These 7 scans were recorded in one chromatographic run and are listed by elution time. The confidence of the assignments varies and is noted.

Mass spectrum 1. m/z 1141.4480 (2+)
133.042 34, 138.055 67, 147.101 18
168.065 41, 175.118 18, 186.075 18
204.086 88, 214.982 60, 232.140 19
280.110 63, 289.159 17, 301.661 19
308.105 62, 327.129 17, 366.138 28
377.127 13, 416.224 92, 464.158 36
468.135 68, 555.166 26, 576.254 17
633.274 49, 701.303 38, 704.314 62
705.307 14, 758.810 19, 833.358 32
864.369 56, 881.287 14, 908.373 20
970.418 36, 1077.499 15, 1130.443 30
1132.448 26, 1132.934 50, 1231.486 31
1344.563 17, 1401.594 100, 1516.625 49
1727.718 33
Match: C[Carbamidomethyl]FC[Carbamidomethyl]SPNN[Deamidated]GLTC[Carbamidomethyl]HEAGC[Carbamidomethyl]PSGR
Chance of being right: 0.99
Modified residues: carbamidomethylation on C1, carbamidomethylation on C3, deamidation on N7, carbamidomethylation on C11 and carbamidomethylation on C16
Share of listed intensity explained: 68%
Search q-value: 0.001
Protein: Mucin-2 (Fcgbpl1, E9PVG8)
Location: 2374-2393
Species: Mus musculus
Assigned peaks: 133.04 [a1], 175.12 [y1], 232.14 [y2], 280.11 [a2], 308.11 [b2], 327.13 [internal PNN[Deamidated]], 416.22 [y4], 468.14 [b3], 555.17 [b4], 576.25 [y5], 633.27 [y6], 701.30 [y13 2+], 704.31 [y7], 758.81 [y14 2+], 833.36 [y8], 864.37 [y16 2+], 881.29 [b7], 970.42 [y9], 1130.44 [y10], 1132.93 [precursor-NH3 2+], 1231.49 [y11], 1344.56 [y12], 1401.59 [y13], 1516.63 [y14], 1727.72 [y16]

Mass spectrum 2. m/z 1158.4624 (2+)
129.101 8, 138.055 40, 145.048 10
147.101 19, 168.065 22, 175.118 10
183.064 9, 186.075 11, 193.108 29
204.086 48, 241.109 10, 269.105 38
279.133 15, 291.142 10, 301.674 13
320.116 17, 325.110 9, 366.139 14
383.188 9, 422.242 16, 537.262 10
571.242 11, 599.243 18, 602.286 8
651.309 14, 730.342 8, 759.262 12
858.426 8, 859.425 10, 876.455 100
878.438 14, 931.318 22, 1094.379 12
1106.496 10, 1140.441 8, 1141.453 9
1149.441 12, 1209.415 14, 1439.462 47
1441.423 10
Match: HMC[Carbamidomethyl]GLC[Carbamidomethyl]GDYN[Deamidated]DDPKNDFQK as its M+1 isotope
Chance of being right: 0.90
Modified residues: carbamidomethylation on C3, carbamidomethylation on C6 and deamidation on N10
Share of listed intensity explained: 51%
Protein: Mucin-2 (Fcgbpl1, E9PVG8)
Location: 967-985
Species: Mus musculus
Assigned peaks: 129.10 [y1-H2O], 241.11 [a2], 269.11 [b2], 422.24 [y3], 537.26 [y4], 571.24 [a5], 599.24 [b5], 651.31 [y5], 759.26 [b6], 859.43 [y7-NH3], 876.46 [y7], 931.32 [b8], 1094.38 [b9], 1106.50 [y9], 1149.44 [precursor-NH3 2+], 1209.42 [b10], 1439.46 [b12]

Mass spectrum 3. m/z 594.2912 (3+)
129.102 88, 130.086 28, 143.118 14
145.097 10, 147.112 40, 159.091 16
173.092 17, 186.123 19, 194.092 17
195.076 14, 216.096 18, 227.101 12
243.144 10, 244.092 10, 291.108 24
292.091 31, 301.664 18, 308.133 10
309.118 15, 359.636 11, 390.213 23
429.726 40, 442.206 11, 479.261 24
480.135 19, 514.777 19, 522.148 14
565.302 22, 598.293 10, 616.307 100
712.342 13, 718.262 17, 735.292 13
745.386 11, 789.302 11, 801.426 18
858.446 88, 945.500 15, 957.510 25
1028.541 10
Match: N[Ammonia-loss]PNDDLTAVGGKPEGWK
Chance of being right: 0.60
Other candidates: NPN[Ammonia-loss]DDLTAVGGKPEGWK (0.10)
The fragments leave the site open.
Assigned peaks for the first candidate: 129.10 [y1-H2O], 130.09 [y1-NH3], 145.10 [internal TA-CO], 147.11 [y1], 159.09 [immonium W], 173.09 [internal TA], 186.12 [internal GK], 195.08 [b2], 227.10 [internal PE], 243.14 [internal GGK], 291.11 [b3-H2O], 292.09 [b3-NH3], 309.12 [b3], 390.21 [y3], 429.73 [y8 2+], 479.26 [y9 2+], 514.78 [y10 2+], 522.15 [b5-NH3], 565.30 [y11 2+], 598.29 [y5-H2O], 616.31 [y5], 735.29 [b7-H2O], 801.43 [y7], 858.45 [y8], 957.51 [y9], 1028.54 [y10]

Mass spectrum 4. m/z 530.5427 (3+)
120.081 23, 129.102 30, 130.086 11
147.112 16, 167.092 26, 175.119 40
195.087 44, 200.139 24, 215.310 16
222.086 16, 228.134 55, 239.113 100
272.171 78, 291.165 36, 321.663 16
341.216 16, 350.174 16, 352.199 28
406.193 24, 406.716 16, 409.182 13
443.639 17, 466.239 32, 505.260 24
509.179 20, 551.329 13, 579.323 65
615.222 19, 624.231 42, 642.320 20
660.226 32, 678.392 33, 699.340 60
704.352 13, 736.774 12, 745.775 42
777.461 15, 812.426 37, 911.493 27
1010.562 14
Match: VGGFPDC[Carbamidomethyl]DQC[Carbamidomethyl]QLR with a calcium ion in place of two protons (+37.947 Da); the site is not settled
Chance of being right: 0.40
Assigned peaks: 120.08 [immonium F], 129.10 [a2], 175.12 [y1], 615.22 [y9 2+], 704.35 [y5], 736.77 [y12-H2O 2+], 745.78 [y12 2+]

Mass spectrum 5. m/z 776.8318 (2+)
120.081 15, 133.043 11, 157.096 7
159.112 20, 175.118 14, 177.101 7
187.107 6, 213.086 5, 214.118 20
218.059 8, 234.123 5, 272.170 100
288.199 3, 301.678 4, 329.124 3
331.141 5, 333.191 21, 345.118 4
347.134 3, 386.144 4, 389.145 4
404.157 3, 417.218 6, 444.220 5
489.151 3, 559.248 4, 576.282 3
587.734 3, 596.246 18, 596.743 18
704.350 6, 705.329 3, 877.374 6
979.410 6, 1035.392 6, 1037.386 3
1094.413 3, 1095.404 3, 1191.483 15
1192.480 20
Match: VGGFPDC[Carbamidomethyl]DQC[Carbamidomethyl]QLR as its M+1 isotope
Chance of being right: 0.75
Assigned peaks: 120.08 [immonium F], 133.04 [immonium C(cam)], 157.10 [b2], 175.12 [y1], 214.12 [b3], 288.20 [y2], 587.73 [y9-NH3 2+], 596.25 [y9 2+], 596.74 [y9 2+ isotope], 704.35 [y5], 979.41 [y7], 1191.48 [y9], 1192.48 [y9 isotope]

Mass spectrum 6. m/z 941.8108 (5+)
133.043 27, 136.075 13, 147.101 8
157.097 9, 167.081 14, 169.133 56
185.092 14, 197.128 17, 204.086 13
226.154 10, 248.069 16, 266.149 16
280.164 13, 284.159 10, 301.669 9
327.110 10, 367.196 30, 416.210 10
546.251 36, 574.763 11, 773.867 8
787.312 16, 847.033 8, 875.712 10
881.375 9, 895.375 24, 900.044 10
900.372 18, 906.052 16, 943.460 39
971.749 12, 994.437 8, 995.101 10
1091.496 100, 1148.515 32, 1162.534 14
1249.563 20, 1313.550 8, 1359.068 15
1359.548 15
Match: KPDFC[Carbamidomethyl]PLQC[Carbamidomethyl]PAHSHYQLC[Carbamidomethyl]GD[Carbamidomethyl]SC[Carbamidomethyl]PVSC[Carbamidomethyl]PSLSAPVGC[Carbamidomethyl]ETIC[Carbamidomethyl]R
Chance of being right: 0.15
Other candidates: KPDFC[Carbamidomethyl]PLQC[Carbamidomethyl]PAH[Carbamidomethyl]SHYQLC[Carbamidomethyl]GDSC[Carbamidomethyl]PVSC[Carbamidomethyl]PSLSAPVGC[Carbamidomethyl]ETIC[Carbamidomethyl]R (0.05); KPDFC[Carbamidomethyl]PLQC[Carbamidomethyl]PAHSH[Carbamidomethyl]YQLC[Carbamidomethyl]GDSC[Carbamidomethyl]PVSC[Carbamidomethyl]PSLSAPVGC[Carbamidomethyl]ETIC[Carbamidomethyl]R (0.05); KPD[Carbamidomethyl]FC[Carbamidomethyl]PLQC[Carbamidomethyl]PAHSHYQLC[Carbamidomethyl]GDSC[Carbamidomethyl]PVSC[Carbamidomethyl]PSLSAPVGC[Carbamidomethyl]ETIC[Carbamidomethyl]R (0.05)
The fragments leave the site open.
Assigned peaks for the first candidate: 133.04 [immonium C(cam)], 136.08 [immonium Y], 226.15 [b2], 266.15 [internal PVS-H2O], 284.16 [internal PVS], 546.25 [y9 2+], 773.87 [y14 2+], 895.38 [y7], 994.44 [y8], 1091.50 [y9], 1162.53 [y10], 1249.56 [y11], 1313.55 [y23 2+]

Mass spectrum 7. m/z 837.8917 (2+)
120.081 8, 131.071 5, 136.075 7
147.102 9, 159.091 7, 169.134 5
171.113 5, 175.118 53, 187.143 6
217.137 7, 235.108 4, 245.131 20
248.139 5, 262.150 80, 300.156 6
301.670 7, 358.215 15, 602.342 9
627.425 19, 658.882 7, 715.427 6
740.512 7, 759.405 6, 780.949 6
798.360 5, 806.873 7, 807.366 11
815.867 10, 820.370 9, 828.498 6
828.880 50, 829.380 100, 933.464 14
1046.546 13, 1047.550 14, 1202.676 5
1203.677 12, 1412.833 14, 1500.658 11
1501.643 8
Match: no reliable match

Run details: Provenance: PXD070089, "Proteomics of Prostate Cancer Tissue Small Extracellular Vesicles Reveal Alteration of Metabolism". Organism(s): Mus musculus. The study compares the proteome of small extracellular vesicles isolated from orthotopic prostate tumours in nude mice with those from normal prostate tissue, to find metabolic changes linked to prostate cancer. Tumours came from implanted luciferase-labelled prostate cancer cells, and tissues were harvested after four weeks. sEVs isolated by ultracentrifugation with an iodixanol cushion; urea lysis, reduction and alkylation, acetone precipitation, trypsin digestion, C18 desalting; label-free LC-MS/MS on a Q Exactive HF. Recorded for this sample: material: prostate tissue small extracellular vesicles; extract: ultracentrifugation with iodixanol density cushion. Digest: trypsin. Fragmentation by HCD; spectra measured on Q Exactive HF.